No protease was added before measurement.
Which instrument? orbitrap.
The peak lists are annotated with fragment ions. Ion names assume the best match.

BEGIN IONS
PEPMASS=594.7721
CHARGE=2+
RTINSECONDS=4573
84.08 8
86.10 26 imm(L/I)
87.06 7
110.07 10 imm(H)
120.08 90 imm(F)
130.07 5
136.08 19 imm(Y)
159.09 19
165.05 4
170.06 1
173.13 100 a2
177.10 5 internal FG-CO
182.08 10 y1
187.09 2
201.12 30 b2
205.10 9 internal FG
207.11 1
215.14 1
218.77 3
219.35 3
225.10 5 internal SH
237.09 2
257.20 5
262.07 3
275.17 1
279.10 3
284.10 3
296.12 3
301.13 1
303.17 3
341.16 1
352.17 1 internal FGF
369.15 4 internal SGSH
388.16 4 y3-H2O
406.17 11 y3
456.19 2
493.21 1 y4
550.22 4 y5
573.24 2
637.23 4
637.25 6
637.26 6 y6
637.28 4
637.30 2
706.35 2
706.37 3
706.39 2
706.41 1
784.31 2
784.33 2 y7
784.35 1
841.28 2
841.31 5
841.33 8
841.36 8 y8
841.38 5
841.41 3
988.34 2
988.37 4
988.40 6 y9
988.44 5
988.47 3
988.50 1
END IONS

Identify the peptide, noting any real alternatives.
SLFGFSGSHSY
Estimated confidence: near certain

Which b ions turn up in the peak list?
b2.

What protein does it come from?
Seizure 6-like protein 2 (SEZ6L2, Q6UXD5), residues 874 to 884.